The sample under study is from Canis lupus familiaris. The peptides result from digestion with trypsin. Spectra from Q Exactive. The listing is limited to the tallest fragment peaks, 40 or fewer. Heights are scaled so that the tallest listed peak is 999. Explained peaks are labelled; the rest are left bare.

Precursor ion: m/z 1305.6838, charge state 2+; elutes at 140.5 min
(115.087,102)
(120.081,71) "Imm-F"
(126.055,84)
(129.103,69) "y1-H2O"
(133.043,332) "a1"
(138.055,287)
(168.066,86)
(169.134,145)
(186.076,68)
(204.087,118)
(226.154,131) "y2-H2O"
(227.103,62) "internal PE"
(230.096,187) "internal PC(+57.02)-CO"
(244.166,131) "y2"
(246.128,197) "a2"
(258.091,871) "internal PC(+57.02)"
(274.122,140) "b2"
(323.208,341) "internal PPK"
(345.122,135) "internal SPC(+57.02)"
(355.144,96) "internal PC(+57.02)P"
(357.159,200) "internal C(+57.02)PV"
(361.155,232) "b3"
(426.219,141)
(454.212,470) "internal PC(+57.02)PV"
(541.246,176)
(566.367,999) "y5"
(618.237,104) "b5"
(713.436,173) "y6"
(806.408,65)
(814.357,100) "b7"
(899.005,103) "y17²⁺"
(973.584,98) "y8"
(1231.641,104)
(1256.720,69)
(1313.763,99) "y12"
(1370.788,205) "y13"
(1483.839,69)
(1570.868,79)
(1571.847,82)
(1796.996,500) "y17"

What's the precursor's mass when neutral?
Using (m/z − 1.00728) × 2, the mass is 2609.353 Da.

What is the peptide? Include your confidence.
#1 C(+57.02)ISPC(+57.02)PVPESLGGPSVFIFPPKPK - 99%